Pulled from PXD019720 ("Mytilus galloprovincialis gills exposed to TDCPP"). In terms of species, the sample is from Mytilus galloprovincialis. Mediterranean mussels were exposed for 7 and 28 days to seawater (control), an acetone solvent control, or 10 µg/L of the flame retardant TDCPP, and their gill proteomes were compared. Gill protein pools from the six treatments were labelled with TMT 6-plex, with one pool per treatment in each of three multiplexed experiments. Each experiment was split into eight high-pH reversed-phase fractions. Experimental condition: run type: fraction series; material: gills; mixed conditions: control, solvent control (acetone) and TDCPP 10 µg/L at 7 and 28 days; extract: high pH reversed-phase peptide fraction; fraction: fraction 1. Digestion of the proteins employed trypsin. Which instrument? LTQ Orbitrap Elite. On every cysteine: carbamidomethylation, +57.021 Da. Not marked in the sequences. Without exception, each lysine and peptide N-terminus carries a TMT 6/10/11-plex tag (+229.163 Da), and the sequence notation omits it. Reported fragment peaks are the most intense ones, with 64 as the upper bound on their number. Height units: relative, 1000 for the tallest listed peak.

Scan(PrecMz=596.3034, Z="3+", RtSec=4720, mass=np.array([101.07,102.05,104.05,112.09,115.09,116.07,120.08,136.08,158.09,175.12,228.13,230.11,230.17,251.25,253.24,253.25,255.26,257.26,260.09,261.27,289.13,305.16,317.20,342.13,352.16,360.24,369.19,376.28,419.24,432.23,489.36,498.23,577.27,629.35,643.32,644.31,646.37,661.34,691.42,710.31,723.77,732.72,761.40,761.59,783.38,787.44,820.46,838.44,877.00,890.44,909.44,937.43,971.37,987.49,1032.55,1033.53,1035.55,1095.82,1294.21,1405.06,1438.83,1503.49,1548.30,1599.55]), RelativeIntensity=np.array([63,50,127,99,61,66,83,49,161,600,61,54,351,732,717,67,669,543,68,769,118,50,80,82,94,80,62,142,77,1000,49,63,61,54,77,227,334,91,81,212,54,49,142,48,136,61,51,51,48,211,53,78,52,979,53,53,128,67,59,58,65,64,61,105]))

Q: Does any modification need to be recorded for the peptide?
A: Modifications to report: none.

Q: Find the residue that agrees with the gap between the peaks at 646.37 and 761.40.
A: Gap of 115.03 observed, consistent with residue mass 115.03 for aspartate (D).

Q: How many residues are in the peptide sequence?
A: It contains 13 residues.

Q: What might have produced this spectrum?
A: SDPDRPEDQVLMR (confidence 0.99)

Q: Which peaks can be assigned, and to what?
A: {"y1": 175.12, "y3": 419.24, "y5": 646.37, "y6": 761.40, "y7": 890.44, "y8": 987.49, "b1": 317.20, "b2": 432.23, "b4": 644.31, "y1-NH3": 158.09, "y2-NH3": 289.13, "y5-NH3": 629.35, "b5-NH3": 783.38, "internal-PED": 342.13, "internal-PDR": 369.19, "internal-DRPE": 498.23, "internal-PDRPED": 710.31, "imm(Q)": 101.07, "imm(E)": 102.05, "imm(M)": 104.05, "imm(R-NH3)": 112.09, "cleaved tag": 230.17}

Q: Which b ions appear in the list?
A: b1, b2 and b4.

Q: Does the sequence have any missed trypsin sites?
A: The peptide contains none.

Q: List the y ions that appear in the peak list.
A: y1, y3, y5, y6, y7 and y8.